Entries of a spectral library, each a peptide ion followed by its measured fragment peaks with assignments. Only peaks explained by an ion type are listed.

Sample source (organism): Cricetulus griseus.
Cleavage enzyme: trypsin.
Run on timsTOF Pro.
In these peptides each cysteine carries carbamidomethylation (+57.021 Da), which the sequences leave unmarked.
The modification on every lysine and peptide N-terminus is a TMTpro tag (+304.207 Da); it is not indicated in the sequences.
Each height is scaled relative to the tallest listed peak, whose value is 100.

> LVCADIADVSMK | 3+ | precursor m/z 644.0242
347.102 (9) = CAD internal
390.307 (6) = a1
418.300 (28) = b1
451.321 (26) = y1
489.370 (8) = a2
517.366 (49) = b2
582.352 (16) = y2
669.390 (47) = y3
677.401 (22) = b3
748.433 (20) = b4
768.462 (10) = y4
863.458 (100) = b5
883.477 (6) = y5
Est. probability: 99%

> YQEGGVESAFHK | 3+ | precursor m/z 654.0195
110.072 (99) = Imm-H
120.079 (60) = Imm-F
136.077 (78) = Imm-Y
305.216 (11) = whole tag
451.320 (59) = y1
468.277 (34) = b1
588.377 (52) = y2
596.335 (35) = b2
725.381 (16) = b3
735.444 (21) = y3
782.398 (30) = b4
806.488 (8) = y4
839.420 (100) = b5
893.515 (9) = y5
910.496 (13) = a6
938.489 (19) = b6
Est. probability: 99%

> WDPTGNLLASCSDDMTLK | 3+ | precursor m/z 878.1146
451.320 (29) = y1
491.289 (16) = b1
564.401 (49) = y2
606.319 (61) = b2
665.451 (55) = y3
786.406 (9) = b4-H2O
796.492 (22) = y4
804.419 (14) = b4
861.444 (50) = b5
911.523 (17) = y5
947.492 (6) = a6
957.482 (12) = b6-H2O
975.484 (100) = b6
1026.550 (20) = y6
1088.571 (83) = b7
1113.580 (8) = y7
1201.651 (10) = b8
1254.661 (7) = b9-H2O
1272.675 (7) = b9
Est. probability: 99%